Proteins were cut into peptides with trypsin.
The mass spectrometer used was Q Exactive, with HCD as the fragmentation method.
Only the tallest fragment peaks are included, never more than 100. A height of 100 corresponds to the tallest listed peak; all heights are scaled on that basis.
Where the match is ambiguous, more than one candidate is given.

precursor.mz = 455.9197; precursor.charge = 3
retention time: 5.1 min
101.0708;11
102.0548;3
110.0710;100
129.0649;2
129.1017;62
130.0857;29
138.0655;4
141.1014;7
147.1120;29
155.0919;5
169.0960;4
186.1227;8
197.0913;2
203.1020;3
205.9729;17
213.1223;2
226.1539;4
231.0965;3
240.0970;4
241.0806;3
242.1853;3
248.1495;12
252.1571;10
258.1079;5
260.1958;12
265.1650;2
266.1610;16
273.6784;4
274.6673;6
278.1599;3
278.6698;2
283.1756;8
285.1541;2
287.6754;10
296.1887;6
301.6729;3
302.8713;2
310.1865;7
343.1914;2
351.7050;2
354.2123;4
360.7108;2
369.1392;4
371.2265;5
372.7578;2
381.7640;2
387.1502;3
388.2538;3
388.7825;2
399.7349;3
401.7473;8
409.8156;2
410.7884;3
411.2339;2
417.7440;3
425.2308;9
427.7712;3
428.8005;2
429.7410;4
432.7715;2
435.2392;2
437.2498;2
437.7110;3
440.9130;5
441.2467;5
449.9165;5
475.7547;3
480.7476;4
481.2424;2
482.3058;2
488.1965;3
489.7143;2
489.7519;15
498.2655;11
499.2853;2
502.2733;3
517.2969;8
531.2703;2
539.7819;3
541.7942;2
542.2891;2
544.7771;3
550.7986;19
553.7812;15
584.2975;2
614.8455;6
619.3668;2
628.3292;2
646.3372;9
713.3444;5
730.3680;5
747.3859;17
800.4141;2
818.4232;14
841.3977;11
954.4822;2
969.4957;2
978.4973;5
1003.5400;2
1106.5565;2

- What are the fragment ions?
  147.1120 [y1] | 260.1958 [y2] | 388.2538 [y3] | 517.2969 [y4] | 614.8455 [y10(2+)] | 425.2308 [b7(2+)] | 978.4973 [b8] | 489.7519 [b8(2+)] | 1106.5565 [b9] | 553.7812 [b9(2+)] | 129.1017 [y1-H2O] | 130.0857 [y1-NH3] | 242.1853 [y2-H2O] | 371.2265 [y3-NH3] | 499.2853 [y4-H2O] | 480.7476 [b8-H2O(2+)] | 481.2424 [b8-NH3(2+)] | 544.7771 [b9-H2O(2+)] | 449.9165 [prec-H2O(3+)] | 101.0708 [imm. Q] | 102.0548 [imm. E] | 110.0710 [imm. H]

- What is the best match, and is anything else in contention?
  HQLPLPYEQLK (probable)

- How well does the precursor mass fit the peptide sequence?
  -5.8 ppm, based on a calculated m/z of 455.9224.